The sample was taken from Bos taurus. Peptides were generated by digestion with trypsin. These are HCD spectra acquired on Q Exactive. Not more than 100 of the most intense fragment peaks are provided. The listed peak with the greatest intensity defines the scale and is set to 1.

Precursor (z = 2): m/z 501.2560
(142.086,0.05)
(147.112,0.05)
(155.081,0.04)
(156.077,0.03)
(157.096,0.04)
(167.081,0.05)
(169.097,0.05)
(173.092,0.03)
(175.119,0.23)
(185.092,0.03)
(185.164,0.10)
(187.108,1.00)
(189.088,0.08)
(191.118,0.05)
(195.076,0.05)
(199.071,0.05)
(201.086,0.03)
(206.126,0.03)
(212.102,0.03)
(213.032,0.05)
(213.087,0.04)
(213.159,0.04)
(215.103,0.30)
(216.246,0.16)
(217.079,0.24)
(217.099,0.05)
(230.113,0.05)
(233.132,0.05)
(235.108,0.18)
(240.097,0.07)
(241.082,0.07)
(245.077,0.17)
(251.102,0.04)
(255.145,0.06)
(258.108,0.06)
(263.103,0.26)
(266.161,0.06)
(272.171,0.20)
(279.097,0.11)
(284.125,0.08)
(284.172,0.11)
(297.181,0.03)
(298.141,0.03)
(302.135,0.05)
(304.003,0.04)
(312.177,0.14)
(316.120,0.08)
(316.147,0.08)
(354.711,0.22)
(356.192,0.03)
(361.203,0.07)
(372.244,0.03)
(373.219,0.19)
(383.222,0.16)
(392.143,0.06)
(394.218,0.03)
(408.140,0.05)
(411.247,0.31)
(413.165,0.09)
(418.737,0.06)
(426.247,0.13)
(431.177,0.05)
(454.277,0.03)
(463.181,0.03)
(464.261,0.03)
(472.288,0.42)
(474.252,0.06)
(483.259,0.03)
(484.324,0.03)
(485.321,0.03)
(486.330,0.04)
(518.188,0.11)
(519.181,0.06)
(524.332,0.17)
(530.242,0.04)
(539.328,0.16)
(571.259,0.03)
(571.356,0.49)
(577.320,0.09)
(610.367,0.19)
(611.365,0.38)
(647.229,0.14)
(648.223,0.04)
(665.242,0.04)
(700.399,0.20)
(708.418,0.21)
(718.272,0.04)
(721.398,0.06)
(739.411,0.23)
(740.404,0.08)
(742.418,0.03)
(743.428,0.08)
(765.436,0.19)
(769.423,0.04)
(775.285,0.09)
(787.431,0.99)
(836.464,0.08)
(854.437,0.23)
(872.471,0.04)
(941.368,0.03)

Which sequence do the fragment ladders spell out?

Precursor at m/z 501.2560 and 2+, hence neutral mass 1000.497 Da.

In the y series, reading runs from the C-terminus and begins at water plus a proton (19.018):
y1 147.112: +128.094 = K
y2 284.172: +137.060 = H
y4 426.247: +142.075 = a mass that would fit A + A
y5 539.328: +113.081 = L/I
y6 610.367: +71.039 = A
y7 739.411: +129.044 = E
y8 854.437: +115.026 = D
Mass difference, last y ion to MH+: 147.07 = F

The b ladder begins at 1.007 (a proton) and is read from the N-terminus:
b2 263.103: +262.096 = possibly D + F, or M + M (order not shown)
b3 392.143: +129.040 = E
b4 463.181: +71.038 = A

So far the sequence reads FDEAL{142.075}HK, with masses in place of the unread parts. L is written for L/I.

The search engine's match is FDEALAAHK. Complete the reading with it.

Gap 142.075 -> AA (142.074)
Peptide mass: 1000.498 Da (calculated).

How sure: 0.99
Annotated peaks: y1 at 147.11, y2 at 284.17, y4 at 426.25, y5 at 539.33, y6 at 610.37, y7 at 739.41, y8 at 854.44, b2 at 263.10, b3 at 392.14, b4 at 463.18, y2-H2O at 266.16, y7-H2O at 721.40, y7-H2O++ at 361.20, a2 at 235.11